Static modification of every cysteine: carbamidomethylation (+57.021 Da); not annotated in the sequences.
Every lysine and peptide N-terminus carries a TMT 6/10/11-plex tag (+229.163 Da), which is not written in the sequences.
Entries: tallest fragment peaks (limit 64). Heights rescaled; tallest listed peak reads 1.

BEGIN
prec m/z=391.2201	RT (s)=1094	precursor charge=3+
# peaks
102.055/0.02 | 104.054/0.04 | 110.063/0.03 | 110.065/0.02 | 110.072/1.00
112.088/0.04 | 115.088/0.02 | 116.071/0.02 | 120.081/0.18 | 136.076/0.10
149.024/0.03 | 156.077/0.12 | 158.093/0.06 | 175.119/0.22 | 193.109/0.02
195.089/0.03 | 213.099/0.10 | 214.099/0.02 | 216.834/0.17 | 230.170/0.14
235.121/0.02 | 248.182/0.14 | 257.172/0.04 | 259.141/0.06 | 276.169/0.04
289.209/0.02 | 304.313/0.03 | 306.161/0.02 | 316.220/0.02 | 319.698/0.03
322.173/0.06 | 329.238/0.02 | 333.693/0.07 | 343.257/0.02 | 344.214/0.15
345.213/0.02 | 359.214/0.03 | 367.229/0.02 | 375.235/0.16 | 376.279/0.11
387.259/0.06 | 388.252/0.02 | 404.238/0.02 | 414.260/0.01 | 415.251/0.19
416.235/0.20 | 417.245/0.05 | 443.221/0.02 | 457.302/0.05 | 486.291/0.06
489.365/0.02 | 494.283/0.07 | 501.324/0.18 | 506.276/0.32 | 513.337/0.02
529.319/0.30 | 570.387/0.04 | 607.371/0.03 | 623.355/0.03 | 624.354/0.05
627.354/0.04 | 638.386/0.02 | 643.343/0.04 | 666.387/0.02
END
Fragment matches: {"y(1)": 175.119, "y(2)": 276.169, "y(3)": 375.235, "y(4)": 506.276, "y(5)": 643.343, "y(5)²⁺": 322.173, "b(1)": 359.214, "b(2)": 416.235, "b(3)": 529.319, "b(4)": 666.387, "b(4)²⁺": 333.693, "y(1)-NH3": 158.093, "y(2)-NH3": 259.141, "a(3)": 501.324, "a(4)": 638.386, "imm. E": 102.055, "imm. M": 104.054, "imm. H": 110.072, "imm. R-NH3": 112.088, "whole tag": 230.170}
Peptide call: EGIHMVTR, 99%
PTMs: only the fixed ones | Elemental formula: C47[13C]4H87N14[15N]O14S | Monoisotopic mass: 1170.6382 Da | Precursor mass error: +0.2 ppm | Share of listed intensity explained: 57% | Source protein: X-ray repair cross complementing 5 (Xrcc5, A0ABK0LB79) | Stretches of unproven order: none

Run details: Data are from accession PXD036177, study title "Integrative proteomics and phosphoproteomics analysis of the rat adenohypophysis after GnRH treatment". Sample origin: Rattus norvegicus. Sample conditions: material: adenohypophysis; multiplexed conditions: negative control and GnRH (gonadorelin) treated. Peptides were generated by digestion with trypsin. Instrument = Q Exactive HF; fragmentation = HCD.